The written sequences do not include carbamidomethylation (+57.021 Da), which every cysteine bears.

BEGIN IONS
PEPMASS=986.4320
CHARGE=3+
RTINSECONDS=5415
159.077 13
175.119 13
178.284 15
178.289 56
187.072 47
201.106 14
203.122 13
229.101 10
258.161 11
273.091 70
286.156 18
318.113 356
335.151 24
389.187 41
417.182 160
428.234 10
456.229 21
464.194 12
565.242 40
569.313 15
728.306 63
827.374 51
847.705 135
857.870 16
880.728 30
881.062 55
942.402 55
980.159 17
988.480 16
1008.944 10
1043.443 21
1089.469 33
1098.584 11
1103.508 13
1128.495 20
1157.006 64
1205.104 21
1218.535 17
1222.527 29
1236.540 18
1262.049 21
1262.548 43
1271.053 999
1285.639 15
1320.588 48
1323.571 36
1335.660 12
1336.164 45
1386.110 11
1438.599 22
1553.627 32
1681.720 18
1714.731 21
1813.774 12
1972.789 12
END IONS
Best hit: DAMVPMGGLLCMKDDSFFDVYTECR
Reliability: 0.99
Next best: nothing close
Precursor error: +5.7 ppm
Bond coverage: 21 of 24
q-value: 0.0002
Measured neutral mass: 2956.274 Da
Order not shown by the fragments: D1-A2, G8-L9, C11-M12
Identified fragments: 159.077 -> a2, 175.119 -> y1, 187.072 -> b2, 201.106 -> int(PM-CO), 229.101 -> int(PM), 318.113 -> b3, 335.151 -> y2, 389.187 -> a4, 417.182 -> b4, 456.229 -> int(PMGGL), 464.194 -> y3, 565.242 -> y4, 569.313 -> int(PMGGLL), 728.306 -> y5, 827.374 -> y6, 880.728 -> y22(3+), 881.062 -> y22(3+) iso1, 942.402 -> y7, 1043.443 -> y16(2+), 1089.469 -> y8, 1128.495 -> y18(2+), 1157.006 -> y19(2+), 1218.535 -> y9-H2O, 1222.527 -> y20(2+), 1236.540 -> y9, 1262.049 -> y21-H2O(2+), 1262.548 -> y21-NH3(2+), 1271.053 -> y21(2+), 1320.588 -> y22(2+), 1323.571 -> y10, 1386.110 -> y23(2+), 1438.599 -> y11, 1553.627 -> y12, 1681.720 -> y13, 1972.789 -> y15

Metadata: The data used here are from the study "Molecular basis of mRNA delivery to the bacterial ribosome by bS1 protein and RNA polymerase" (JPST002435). Sample organism: Escherichia coli. The sample: fraction: peptide SEC fraction 7. Proteins were digested with trypsin. The instrument in this experiment was Orbitrap Fusion Lumos; ions were fragmented by HCD.